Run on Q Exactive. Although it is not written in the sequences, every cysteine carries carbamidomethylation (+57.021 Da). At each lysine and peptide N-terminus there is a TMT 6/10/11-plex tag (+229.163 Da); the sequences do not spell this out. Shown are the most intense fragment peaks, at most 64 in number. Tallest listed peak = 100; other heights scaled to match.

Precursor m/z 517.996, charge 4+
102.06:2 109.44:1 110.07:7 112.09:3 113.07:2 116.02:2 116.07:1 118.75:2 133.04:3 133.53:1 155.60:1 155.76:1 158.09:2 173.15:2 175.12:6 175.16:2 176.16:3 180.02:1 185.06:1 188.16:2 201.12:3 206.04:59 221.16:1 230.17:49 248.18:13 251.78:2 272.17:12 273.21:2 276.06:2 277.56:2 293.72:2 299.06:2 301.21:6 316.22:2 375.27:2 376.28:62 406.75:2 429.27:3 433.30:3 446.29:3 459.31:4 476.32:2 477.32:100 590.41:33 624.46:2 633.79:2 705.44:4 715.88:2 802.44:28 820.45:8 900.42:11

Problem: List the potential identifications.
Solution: AQS[Phospho]RS[Phospho]RECDITK
Certainty: 0.99

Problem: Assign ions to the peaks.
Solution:
* 376.28 = y1
* 477.32 = y2
* 590.41 = y3
* 705.44 = y4
* 301.21 = b1
* 429.27 = b2
* 459.31 = y2-H2O
* 273.21 = a1
* 276.06 = CD internal
* 102.06 = imm(E)
* 112.09 = imm(R-NH3)
* 133.04 = imm(C(cam))
* 230.17 = whole tag

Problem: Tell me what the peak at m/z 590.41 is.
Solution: m/z: 590.41 | Ion: y3 | Description: the last 3 residues (ITK), charge 1+

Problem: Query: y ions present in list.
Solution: y1, y2, y3 and y4.

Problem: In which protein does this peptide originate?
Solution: Peptidyl-prolyl cis-trans isomerase G (PPIG, Q13427), residues 542 to 553.

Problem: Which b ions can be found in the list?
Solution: b1 and b2.